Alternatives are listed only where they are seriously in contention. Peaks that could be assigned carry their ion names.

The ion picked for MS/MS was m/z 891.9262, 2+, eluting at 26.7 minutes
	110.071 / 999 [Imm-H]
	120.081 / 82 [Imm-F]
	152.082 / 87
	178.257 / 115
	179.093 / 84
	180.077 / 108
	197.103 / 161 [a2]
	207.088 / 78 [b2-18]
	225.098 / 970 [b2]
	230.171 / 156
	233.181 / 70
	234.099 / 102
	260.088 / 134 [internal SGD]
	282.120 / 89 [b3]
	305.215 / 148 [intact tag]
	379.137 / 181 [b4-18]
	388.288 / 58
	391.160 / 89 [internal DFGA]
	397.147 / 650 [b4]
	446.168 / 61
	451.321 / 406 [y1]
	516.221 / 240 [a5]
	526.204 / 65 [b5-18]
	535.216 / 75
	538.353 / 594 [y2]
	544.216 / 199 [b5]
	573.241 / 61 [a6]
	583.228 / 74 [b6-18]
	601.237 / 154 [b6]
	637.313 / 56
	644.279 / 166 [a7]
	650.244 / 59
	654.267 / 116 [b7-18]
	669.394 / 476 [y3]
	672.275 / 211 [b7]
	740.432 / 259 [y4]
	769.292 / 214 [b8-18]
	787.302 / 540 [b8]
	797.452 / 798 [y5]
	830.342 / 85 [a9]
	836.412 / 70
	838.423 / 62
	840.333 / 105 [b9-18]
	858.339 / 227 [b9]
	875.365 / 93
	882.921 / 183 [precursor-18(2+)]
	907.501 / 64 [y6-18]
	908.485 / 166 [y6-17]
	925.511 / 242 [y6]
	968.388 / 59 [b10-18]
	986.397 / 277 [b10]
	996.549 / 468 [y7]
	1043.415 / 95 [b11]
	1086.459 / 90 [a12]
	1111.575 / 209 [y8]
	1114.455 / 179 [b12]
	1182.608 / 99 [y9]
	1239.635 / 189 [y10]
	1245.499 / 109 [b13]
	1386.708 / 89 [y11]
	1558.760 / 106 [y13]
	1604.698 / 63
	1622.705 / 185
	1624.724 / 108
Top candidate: HSGDFGADAQGAMSK[+304.2071] 0.99
Modified residues: a TMTpro tag on K15; Calculated monoisotopic mass: 1781.8327 Da; Error: +2.9 ppm; Matched intensity: 87%; Bond coverage: 13 of 14; Source protein: Myoglobin (Mb, P04247); Precursor neutral mass: 1781.838 Da; Residues whose order the peaks leave open: H1-S2

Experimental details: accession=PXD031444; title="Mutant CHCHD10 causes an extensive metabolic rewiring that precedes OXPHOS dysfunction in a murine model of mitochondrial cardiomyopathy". Organism(s): Mus musculus. Peptides were produced with trypsin as the protease. The mass spectrometer used was Orbitrap Fusion Lumos, with HCD as the fragmentation method.